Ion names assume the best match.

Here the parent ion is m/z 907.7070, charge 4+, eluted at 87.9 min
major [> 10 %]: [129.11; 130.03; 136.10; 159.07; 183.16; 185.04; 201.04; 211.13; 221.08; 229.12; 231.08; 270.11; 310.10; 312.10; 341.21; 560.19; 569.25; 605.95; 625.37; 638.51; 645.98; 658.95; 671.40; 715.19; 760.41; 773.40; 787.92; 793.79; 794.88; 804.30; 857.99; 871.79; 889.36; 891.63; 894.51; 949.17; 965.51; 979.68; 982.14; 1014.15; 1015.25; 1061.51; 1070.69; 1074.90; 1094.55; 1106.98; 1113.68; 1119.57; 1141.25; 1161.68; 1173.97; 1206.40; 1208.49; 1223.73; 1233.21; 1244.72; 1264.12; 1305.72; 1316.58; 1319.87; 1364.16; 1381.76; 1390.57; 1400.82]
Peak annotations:
310.10	y2 +YK
625.37	y5 +TTI
793.79	y15 2+
949.17	y17 2+ +YF
1070.69	b17 2+
1364.16	b23 2+
129.11	y1-H2O
1390.57	b24-H2O 2+
312.10	a3
136.10	Imm-Y
159.07	Imm-W
Proposed peptide: KPNDIETFKIEDNWYFVVADSSKAGFTTIYK with an M+1 precursor
Probability correct: 0.20
Competing matches: KPN[Deamidated]DIETFKIEDNWYFVVADSSKAGFTTIYK - 0.15
Observed mass: 3626.799 Da (M+1 peak)

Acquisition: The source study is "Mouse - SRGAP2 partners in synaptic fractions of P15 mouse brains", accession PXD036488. organism=Mus musculus. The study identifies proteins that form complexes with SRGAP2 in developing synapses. Experimental condition: strain: Swiss; material: brain synaptic membrane fraction; time: postnatal day 15; extract: co-immunoprecipitation, on-bead tryptic digest. The proteins underwent trypsin digestion. Fragment spectra were generated by HCD and measured on Orbitrap Fusion. Fragment tolerance: 0.5 m/z.